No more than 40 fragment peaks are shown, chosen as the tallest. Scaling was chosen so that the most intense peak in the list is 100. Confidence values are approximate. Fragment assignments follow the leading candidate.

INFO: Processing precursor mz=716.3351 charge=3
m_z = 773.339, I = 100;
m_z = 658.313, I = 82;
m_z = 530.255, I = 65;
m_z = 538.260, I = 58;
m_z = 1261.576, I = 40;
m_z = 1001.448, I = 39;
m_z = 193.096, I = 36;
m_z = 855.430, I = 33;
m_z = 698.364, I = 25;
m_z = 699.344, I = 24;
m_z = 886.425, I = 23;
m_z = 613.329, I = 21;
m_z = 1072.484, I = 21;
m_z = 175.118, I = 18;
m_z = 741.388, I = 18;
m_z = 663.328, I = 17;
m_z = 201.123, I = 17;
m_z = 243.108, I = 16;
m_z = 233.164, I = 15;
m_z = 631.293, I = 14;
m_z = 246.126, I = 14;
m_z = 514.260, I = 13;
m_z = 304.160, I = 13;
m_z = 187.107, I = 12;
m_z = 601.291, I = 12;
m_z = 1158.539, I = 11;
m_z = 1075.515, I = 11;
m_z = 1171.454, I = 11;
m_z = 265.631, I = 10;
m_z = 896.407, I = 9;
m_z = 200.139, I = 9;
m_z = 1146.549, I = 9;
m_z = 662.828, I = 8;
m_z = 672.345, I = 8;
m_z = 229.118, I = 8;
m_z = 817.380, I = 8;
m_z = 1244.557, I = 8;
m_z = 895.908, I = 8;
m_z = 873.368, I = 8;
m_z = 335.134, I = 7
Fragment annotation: none
Candidates: no peptide assigned

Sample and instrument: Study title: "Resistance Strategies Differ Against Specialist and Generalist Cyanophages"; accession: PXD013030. Experimental condition: organism: Synechococcus; treatment: cyanophage infection. enzyme=trypsin. The fragmentation method was HCD, and the measurements were made on Q Exactive.